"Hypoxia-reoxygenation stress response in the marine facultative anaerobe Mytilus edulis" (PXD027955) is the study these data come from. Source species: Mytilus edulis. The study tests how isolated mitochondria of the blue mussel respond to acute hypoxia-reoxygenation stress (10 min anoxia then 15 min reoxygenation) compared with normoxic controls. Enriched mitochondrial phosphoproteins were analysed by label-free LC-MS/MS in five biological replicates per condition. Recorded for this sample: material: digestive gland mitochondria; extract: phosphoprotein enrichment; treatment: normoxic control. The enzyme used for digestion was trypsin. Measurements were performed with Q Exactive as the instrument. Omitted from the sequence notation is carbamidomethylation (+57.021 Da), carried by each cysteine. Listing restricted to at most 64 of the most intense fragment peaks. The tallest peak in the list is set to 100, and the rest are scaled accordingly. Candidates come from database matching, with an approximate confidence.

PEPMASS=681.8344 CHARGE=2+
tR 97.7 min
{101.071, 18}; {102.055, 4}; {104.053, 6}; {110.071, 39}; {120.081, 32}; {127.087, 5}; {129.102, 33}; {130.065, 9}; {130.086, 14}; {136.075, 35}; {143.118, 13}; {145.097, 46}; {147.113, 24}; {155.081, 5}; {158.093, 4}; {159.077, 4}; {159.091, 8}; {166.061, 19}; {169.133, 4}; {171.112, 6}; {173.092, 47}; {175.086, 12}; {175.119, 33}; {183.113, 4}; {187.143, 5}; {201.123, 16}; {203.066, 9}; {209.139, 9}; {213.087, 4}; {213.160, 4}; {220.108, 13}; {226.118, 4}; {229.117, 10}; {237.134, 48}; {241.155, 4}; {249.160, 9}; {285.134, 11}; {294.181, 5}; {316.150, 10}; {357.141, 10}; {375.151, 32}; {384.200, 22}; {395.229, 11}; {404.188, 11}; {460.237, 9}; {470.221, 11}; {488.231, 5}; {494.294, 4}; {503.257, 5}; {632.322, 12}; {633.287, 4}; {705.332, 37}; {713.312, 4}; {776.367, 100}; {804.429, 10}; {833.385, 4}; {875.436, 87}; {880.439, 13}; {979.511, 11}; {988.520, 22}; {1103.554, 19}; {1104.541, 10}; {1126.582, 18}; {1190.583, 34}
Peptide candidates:
1) TASDIVAW[Oxidation]VNDR [good, 90%]
Calculated mass: 1361.6575 Da | Share of listed intensity explained: 55% | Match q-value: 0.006 | Protein match: protein disulfide-isomerase (MEDL_3783, A0A8S3PWP0) | Position in protein: 114-125 | Observed mass: 1361.654 Da | Order taken from the database: T1-A2, N10-D11
Interpreted peaks: 143.118 internal VA-CO, 145.097 a2+, 155.081 b2-H2O+, 158.093 y1-NH3+, 159.077 internal AS, 159.091 imm W, 171.112 internal VA, 173.092 b2+, 175.119 y1+, 201.123 internal DI-CO, 203.066 internal SD, 213.160 internal IV, 229.117 internal DI, 316.150 internal SDI, 357.141 b4-H2O+, 375.151 b4+, 404.188 y3+, 460.237 a5+, 470.221 b5-H2O+, 488.231 b5+, 503.257 y4+, 705.332 y5+, 776.367 y6+, 875.436 y7+, 988.520 y8+, 1103.554 y9+, 1190.583 y10+